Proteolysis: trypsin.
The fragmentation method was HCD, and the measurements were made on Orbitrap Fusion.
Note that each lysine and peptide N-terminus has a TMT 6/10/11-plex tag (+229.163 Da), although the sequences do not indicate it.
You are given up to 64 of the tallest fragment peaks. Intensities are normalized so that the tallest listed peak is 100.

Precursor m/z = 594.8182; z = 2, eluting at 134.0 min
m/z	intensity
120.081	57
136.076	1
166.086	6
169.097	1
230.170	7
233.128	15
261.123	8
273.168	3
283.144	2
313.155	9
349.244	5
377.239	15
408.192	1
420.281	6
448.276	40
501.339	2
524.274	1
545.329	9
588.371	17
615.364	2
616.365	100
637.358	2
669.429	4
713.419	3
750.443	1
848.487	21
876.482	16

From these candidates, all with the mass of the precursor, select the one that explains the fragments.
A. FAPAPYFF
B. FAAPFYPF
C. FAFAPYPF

Choice A, FAPAPYFF. b and y ion matches: 8 for A, 4 for B and 3 for C.

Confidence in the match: firm, 99%
Peak labels: 120.081 (imm F), 136.076 (imm Y), 166.086 (y1), 169.097 (AP internal), 230.170 (whole tag), 233.128 (PY-CO internal), 261.123 (PY internal), 313.155 (y2), 349.244 (a1), 377.239 (b1), 408.192 (PYF internal), 420.281 (a2), 448.276 (b2), 545.329 (b3), 588.371 (a4), 616.365 (b4), 713.419 (b5), 848.487 (a6), 876.482 (b6)